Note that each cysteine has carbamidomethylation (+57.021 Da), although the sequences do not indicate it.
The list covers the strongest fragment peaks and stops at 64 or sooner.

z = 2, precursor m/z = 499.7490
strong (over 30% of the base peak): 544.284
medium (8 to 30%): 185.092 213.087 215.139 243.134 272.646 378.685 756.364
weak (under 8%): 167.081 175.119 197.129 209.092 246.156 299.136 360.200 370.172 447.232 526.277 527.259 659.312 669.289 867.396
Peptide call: IEPDPSNAR 99%
Mass error: +0.6 ppm
Intensity explained: 99%
Backbone bonds with an ion: 7 of 8
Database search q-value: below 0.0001
Protein match: DNA-binding response regulator (SPO3426, Q5LMY6)
Protein positions: 207-215
Protein's organism: Ruegeria pomeroyi
Peak identities: y_1 at 175.12, y_2 at 246.16, y_3 at 360.20, y_4 at 447.23, y_5 at 544.28, y_5²⁺ at 272.65, y_6 at 659.31, y_7 at 756.36, y_7²⁺ at 378.69, b_2 at 243.13, y_5-H2O at 526.28, y_5-NH3 at 527.26, y_7-NH3²⁺ at 370.17, y_8-H2O at 867.40, a_2 at 215.14, internal-PS-H2O at 167.08, internal-PS at 185.09, internal-PD at 213.09, internal-PSN at 299.14

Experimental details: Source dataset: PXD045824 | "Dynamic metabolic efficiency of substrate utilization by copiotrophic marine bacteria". The study covers Alteromonas macleodii and Ruegeria pomeroyi DSS-3. Protease used: trypsin. Analysis was carried out on Orbitrap Fusion.